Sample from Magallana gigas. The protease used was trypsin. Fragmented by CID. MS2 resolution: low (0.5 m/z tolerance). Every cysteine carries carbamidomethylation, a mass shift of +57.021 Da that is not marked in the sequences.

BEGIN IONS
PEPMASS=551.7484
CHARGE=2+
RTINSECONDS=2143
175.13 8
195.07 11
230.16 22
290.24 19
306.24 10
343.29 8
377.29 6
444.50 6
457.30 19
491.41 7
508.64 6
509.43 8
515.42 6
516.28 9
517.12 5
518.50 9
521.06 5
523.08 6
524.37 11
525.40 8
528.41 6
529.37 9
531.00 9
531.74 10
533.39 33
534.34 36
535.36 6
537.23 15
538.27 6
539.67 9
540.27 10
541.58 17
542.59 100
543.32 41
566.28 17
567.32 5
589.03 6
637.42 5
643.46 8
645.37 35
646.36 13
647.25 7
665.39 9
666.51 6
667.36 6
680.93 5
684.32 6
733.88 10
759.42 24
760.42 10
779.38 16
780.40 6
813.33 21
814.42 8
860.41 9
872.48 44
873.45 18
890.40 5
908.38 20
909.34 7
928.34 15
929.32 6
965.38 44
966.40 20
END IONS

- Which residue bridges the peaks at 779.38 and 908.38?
  Gap of 129.00 observed, consistent with residue mass 129.04 for glutamate (E).

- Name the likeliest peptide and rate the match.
  HGENVFEDR
Confidence: 0.99
Also possible: none

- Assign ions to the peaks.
  175.13 → y1
290.24 → y2
566.28 → y4
665.39 → y5
779.38 → y6
908.38 → y7
965.38 → y8
195.07 → b2
537.23 → b5
684.32 → b6
813.33 → b7
928.34 → b8
890.40 → y7-H2O
667.36 → b6-NH3
542.59 → p-H2O 2+
538.27 → b5 M+1
567.32 → y4 M+1
780.40 → y6 M+1
814.42 → b7 M+1
909.34 → y7 M+1
929.32 → b8 M+1
966.40 → y8 M+1

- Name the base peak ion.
  m/z 542.59 is p-H2O 2+: the whole peptide after loss of water.

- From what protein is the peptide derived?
  peptidylprolyl isomerase (CGI_10017528, K1RCM9), residues 164 to 172; it is shared, with other genes numbering 5.

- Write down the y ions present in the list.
  y1, y2, y4, y5, y6, y7 and y8.

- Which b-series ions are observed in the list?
  b2, b5, b6, b7 and b8.